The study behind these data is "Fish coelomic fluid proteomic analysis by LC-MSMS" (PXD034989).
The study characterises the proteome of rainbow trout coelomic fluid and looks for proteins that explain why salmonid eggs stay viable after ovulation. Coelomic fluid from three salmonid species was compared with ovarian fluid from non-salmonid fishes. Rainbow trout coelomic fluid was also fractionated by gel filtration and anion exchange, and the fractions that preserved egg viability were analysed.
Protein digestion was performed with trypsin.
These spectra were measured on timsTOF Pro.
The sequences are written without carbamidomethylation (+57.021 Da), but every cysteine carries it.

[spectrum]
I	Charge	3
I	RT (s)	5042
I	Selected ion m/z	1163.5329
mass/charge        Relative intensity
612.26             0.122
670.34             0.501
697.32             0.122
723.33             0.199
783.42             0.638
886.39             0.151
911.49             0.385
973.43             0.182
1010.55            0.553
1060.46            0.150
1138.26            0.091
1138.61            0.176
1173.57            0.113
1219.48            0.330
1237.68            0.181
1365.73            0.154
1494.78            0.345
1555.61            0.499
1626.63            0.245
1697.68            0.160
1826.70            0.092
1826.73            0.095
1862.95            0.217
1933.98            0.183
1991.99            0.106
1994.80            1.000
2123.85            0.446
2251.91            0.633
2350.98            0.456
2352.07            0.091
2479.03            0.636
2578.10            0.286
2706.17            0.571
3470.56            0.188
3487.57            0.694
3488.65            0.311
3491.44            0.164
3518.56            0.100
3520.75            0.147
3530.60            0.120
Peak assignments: b7 = 670.34 | y6 = 723.33 | b8 = 783.42 | y7 = 886.39 | b9 = 911.49 | y8 = 973.43 | b10 = 1010.55 | y9 = 1060.46 | b11 = 1138.61 | b12 = 1237.68 | b13 = 1365.73 | b14 = 1494.78 | y13 = 1555.61 | y14 = 1626.63 | y15 = 1697.68 | y16 = 1826.73 | b18 = 1862.95 | b19 = 1933.98 | y18 = 1994.80 | y19 = 2123.85 | y20 = 2251.91 | y21 = 2350.98 | y22 = 2479.03 | y23 = 2578.10 | y24 = 2706.17
Call: DVIGDGLIQVQVQEPAEAAGDYCSSYIDCSTK (prob. 99%)
Molecular formula: C147H230N38O56S2; Matched intensity: 76%; Measured neutral mass: 3487.577 Da; Residues whose order the peaks leave open: D1-L7, P15-A16, G20-C23, I27-K32